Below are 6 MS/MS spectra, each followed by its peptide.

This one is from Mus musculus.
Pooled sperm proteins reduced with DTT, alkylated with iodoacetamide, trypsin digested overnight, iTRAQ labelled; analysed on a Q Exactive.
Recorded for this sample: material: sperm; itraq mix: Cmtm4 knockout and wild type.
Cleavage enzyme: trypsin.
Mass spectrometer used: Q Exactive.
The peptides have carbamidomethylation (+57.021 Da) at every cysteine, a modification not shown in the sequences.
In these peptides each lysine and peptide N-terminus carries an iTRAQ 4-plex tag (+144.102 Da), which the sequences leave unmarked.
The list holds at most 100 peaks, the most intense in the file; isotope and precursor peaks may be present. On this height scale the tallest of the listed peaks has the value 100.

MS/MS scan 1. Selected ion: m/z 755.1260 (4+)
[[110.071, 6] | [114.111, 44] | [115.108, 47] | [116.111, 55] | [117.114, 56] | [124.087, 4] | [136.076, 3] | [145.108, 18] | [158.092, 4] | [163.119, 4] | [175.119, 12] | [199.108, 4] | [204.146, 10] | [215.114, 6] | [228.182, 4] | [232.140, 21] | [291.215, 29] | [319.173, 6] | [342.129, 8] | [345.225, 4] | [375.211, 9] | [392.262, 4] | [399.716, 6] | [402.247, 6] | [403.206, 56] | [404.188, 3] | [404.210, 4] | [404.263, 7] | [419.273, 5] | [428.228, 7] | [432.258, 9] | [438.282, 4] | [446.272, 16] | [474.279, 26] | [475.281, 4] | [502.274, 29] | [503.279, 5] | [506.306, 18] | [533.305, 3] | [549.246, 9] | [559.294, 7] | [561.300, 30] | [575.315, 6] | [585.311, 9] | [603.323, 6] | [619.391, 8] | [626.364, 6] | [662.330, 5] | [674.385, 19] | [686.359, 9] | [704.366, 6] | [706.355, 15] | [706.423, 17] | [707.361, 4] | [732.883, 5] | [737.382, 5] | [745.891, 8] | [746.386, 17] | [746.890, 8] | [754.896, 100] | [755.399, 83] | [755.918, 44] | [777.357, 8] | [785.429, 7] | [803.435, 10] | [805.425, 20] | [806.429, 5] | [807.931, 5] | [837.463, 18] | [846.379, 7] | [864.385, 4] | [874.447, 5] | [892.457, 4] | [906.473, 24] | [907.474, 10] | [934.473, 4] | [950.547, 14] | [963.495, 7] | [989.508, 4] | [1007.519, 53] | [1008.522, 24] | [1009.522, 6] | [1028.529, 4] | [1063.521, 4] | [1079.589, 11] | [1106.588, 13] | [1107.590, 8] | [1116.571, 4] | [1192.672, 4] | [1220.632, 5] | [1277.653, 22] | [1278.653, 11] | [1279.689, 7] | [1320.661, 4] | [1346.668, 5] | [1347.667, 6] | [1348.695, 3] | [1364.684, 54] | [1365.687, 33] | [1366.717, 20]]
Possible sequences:
- MSEGIDSVPEDVSGTKDDQISTFK - 90%
Theoretical neutral mass: 3016.4912 Da | Precursor neutral mass: 3016.475 Da
Peak labels: 114.111 = tag reporter, 115.108 = tag reporter, 116.111 = tag reporter, 117.114 = tag reporter, 145.108 = intact tag, 291.215 = y_1, 438.282 = y_2, 549.246 = b_4, 626.364 = y_4, 662.330 = b_5, 777.357 = b_6, 807.931 = y_12^2, 846.379 = b_7-H2O, 864.385 = b_7, 906.473 = y_14-NH3^2

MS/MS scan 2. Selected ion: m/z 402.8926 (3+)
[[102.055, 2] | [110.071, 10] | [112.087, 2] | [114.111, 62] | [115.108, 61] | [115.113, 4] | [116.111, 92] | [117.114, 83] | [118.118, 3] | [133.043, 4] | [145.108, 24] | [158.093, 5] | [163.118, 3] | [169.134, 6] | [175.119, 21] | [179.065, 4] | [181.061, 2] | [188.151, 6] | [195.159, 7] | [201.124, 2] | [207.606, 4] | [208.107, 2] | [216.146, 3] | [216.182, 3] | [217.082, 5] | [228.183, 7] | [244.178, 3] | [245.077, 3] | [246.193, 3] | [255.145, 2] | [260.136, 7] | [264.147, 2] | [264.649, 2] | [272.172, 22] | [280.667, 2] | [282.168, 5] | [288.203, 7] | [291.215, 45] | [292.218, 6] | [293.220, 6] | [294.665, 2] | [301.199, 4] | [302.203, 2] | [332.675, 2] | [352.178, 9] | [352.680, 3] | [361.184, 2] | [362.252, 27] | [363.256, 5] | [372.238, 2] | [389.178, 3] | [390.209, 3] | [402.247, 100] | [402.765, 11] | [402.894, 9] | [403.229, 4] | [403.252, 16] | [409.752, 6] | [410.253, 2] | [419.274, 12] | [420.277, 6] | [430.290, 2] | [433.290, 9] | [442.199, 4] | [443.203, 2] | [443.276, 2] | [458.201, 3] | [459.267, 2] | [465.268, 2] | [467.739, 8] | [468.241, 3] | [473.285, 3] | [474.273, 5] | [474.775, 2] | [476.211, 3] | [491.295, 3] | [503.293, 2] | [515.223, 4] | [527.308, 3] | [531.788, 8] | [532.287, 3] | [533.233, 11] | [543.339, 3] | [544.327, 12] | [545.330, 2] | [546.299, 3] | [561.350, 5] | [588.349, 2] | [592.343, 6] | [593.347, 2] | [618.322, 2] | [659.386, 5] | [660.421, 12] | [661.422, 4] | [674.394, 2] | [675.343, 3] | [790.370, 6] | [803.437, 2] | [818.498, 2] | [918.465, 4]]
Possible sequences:
- DESGLNRK - 99%
Theoretical neutral mass: 1205.6608 Da | Precursor neutral mass: 1205.656 Da
Peak labels: 102.055 = E immonium, 112.087 = R-NH3 immonium, 114.111 = tag reporter, 115.108 = tag reporter, 115.113 = tag reporter, 116.111 = tag reporter, 117.114 = tag reporter, 118.118 = tag reporter M+1, 145.108 = intact tag, 260.136 = b_1, 291.215 = y_1, 292.218 = y_1 M+1, 361.184 = a_2, 389.178 = b_2, 402.894 = precursor^3, 403.229 = precursor^3 M+1, 409.752 = y_6^2, 410.253 = y_6^2 M+1, 430.290 = y_2-NH3, 458.201 = b_3-H2O, 465.268 = y_7-H2O^2, 474.273 = y_7^2, 474.775 = y_7^2 M+1, 476.211 = b_3, 515.223 = b_4-H2O, 533.233 = b_4, 544.327 = y_3-NH3, 545.330 = y_3-NH3 M+1, 818.498 = y_6

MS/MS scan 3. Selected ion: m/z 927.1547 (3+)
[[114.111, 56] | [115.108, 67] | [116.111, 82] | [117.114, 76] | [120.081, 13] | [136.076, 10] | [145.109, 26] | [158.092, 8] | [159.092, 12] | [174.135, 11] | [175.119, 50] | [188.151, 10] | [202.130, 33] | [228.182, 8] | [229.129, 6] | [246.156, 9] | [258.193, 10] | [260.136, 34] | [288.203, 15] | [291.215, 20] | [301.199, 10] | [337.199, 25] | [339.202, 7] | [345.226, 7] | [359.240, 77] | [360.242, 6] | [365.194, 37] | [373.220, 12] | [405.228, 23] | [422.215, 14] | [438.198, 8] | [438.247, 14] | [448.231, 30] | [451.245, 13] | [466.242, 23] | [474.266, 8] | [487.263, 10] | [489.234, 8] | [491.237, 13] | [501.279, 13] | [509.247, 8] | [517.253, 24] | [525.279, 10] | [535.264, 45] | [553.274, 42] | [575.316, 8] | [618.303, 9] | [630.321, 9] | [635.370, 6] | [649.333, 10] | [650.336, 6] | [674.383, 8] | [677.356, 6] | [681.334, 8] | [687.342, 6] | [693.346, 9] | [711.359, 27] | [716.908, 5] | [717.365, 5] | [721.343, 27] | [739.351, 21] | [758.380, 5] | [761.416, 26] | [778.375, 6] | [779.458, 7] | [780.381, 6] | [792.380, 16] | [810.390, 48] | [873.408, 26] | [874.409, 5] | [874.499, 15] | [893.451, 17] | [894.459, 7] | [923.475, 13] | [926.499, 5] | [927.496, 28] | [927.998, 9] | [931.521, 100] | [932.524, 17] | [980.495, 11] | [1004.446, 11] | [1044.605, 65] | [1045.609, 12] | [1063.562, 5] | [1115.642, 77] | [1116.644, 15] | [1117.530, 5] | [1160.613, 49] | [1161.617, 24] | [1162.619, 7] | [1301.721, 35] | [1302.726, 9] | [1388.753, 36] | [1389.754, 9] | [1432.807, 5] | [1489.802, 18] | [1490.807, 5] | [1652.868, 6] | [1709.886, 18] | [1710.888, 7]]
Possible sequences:
- DIQEGADMLMVKPGLPYLDMVR - 99%
Theoretical neutral mass: 2778.4362 Da | Precursor neutral mass: 2778.442 Da
Peak labels: 114.111 = tag reporter, 115.108 = tag reporter, 116.111 = tag reporter, 117.114 = tag reporter, 136.076 = Y immonium, 145.109 = intact tag, 158.092 = y_1-NH3, 175.119 = y_1, 260.136 = b_1, 345.226 = a_2, 373.220 = b_2, 405.228 = y_3, 501.279 = b_3, 630.321 = b_4, 687.342 = b_5, 716.908 = y_11^2, 758.380 = b_6, 873.408 = b_7, 874.409 = b_7 M+1, 893.451 = y_7, 894.459 = y_7 M+1, 1004.446 = b_8, 1063.562 = y_9, 1117.530 = b_9, 1160.613 = y_10, 1161.617 = y_10 M+1, 1162.619 = y_10 M+2, 1432.807 = y_11

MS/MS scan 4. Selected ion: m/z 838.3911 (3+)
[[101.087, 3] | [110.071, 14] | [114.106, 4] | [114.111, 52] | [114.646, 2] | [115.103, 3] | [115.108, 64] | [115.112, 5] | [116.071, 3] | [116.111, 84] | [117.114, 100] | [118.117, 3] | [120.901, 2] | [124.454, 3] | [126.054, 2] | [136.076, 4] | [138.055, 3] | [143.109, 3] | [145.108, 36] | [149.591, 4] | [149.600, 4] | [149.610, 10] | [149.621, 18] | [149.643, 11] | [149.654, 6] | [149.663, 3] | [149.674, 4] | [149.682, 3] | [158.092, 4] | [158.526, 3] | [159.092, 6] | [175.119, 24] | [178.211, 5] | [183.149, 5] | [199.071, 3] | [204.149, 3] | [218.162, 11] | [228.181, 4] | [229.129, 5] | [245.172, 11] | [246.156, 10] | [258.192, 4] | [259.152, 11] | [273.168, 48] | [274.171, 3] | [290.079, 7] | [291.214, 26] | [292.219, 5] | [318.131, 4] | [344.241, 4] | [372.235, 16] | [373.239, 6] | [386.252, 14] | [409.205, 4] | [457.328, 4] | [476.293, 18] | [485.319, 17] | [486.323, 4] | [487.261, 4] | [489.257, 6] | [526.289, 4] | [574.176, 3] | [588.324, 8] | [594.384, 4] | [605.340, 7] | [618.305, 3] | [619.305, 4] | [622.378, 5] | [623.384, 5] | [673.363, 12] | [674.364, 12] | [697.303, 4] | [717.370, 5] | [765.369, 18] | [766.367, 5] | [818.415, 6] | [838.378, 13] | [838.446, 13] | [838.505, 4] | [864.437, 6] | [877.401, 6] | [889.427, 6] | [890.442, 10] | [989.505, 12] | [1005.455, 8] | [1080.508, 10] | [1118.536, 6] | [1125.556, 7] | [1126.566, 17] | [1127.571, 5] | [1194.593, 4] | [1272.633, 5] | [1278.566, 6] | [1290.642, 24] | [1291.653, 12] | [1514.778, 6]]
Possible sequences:
- TCSGPSNKDCIQCEVGWAR - 99%
Theoretical neutral mass: 2512.1501 Da | Precursor neutral mass: 2512.151 Da
Peak labels: 114.106 = tag reporter, 114.111 = tag reporter, 115.103 = tag reporter, 115.108 = tag reporter, 115.112 = tag reporter, 116.111 = tag reporter, 117.114 = tag reporter, 118.117 = tag reporter M+1, 145.108 = intact tag, 158.092 = y_1-NH3, 159.092 = W immonium, 175.119 = y_1, 218.162 = a_1, 229.129 = y_2-NH3, 246.156 = b_1, 489.257 = y_4, 588.324 = y_5, 618.305 = b_9^2, 697.303 = y_11^2, 717.370 = y_6, 877.401 = y_7, 1005.455 = y_8, 1118.536 = y_9, 1278.566 = y_10

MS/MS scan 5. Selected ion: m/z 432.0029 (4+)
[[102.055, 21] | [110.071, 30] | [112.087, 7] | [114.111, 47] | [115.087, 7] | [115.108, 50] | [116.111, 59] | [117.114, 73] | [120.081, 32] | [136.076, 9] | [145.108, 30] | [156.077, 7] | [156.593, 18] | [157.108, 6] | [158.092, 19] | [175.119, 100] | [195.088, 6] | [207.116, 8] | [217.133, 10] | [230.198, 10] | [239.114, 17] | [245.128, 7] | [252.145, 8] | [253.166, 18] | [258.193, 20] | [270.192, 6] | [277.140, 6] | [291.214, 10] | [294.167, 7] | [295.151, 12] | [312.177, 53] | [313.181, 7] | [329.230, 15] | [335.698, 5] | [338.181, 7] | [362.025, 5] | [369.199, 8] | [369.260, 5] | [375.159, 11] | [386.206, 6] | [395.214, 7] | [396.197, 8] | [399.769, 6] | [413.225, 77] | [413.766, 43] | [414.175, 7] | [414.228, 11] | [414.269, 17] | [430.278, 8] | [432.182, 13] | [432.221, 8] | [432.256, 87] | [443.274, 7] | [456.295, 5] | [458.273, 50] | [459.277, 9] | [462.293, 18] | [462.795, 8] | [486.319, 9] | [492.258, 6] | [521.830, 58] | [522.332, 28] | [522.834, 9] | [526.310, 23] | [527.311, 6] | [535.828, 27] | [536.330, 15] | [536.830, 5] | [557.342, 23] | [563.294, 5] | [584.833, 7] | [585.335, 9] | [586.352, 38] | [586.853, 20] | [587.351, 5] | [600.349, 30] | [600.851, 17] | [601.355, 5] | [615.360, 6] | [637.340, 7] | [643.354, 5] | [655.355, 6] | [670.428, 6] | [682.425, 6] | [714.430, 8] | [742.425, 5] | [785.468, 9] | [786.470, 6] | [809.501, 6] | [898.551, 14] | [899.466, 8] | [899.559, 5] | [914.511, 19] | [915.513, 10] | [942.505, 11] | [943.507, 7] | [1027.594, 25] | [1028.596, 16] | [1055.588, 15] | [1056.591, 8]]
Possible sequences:
- LAEVLRPFELTHR - 99%
Theoretical neutral mass: 1723.9855 Da | Precursor neutral mass: 1723.982 Da
Peak labels: 102.055 = E immonium, 110.071 = H immonium, 112.087 = R-NH3 immonium, 114.111 = tag reporter, 115.108 = tag reporter, 116.111 = tag reporter, 117.114 = tag reporter, 120.081 = F immonium, 145.108 = intact tag, 156.593 = y_2^2, 157.108 = y_1-H2O, 158.092 = y_1-NH3, 175.119 = y_1, 207.116 = y_3^2, 217.133 = int. PF-CO, 230.198 = a_1, 239.114 = int. TH, 245.128 = int. PF, 258.193 = b_1, 270.192 = int. LR, 294.167 = y_2-H2O, 295.151 = y_2-NH3, 312.177 = y_2, 313.181 = y_2 M+1, 329.230 = b_2, 369.260 = int. VLR, 395.214 = y_3-H2O, 396.197 = y_3-NH3, 413.225 = y_3, 413.766 = b_6^2, 414.228 = y_3 M+1, 414.269 = b_6^2 M+1, 430.278 = a_3, 458.273 = b_3, 459.277 = b_3 M+1, 462.293 = b_7^2, 462.795 = b_7^2 M+1, 526.310 = y_4, 527.311 = y_4 M+1, 535.828 = b_8^2, 536.330 = b_8^2 M+1, 536.830 = b_8^2 M+2, 557.342 = b_4, 584.833 = y_9^2, 585.335 = y_9^2 M+1, 600.349 = b_9^2, 600.851 = b_9^2 M+1, 601.355 = b_9^2 M+2, 637.340 = y_5-H2O, 655.355 = y_5, 670.428 = b_5, 809.501 = b_6-NH3, 899.466 = y_7

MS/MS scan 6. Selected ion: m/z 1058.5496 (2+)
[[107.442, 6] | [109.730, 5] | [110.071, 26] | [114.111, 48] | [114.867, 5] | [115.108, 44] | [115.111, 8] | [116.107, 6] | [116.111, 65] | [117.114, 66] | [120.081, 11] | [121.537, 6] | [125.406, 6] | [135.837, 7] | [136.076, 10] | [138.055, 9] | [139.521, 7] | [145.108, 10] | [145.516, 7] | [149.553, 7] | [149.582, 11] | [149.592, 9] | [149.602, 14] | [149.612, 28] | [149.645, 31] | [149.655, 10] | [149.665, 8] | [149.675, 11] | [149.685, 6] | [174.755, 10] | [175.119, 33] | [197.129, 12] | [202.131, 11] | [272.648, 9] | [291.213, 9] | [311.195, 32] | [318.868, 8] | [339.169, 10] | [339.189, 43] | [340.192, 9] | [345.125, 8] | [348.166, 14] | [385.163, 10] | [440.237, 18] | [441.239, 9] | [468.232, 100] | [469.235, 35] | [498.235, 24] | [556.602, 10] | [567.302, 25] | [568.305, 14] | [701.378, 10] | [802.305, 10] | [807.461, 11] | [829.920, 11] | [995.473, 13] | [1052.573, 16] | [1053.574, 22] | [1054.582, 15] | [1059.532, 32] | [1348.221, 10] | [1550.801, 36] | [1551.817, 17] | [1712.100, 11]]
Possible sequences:
- GHEVPVWDILTSNYVSR - 90%
Theoretical neutral mass: 2115.0871 Da | Precursor neutral mass: 2115.085 Da
Peak labels: 110.071 = H immonium, 114.111 = tag reporter, 115.108 = tag reporter, 115.111 = tag reporter, 116.107 = tag reporter, 116.111 = tag reporter, 117.114 = tag reporter, 136.076 = Y immonium, 145.108 = intact tag, 175.119 = y_1, 197.129 = int. VP, 202.131 = b_1, 311.195 = a_2, 339.189 = b_2, 340.192 = b_2 M+1, 440.237 = a_3, 441.239 = a_3 M+1, 468.232 = b_3, 469.235 = b_3 M+1, 498.235 = int. PVWD, 567.302 = b_4, 568.305 = b_4 M+1, 1052.573 = y_9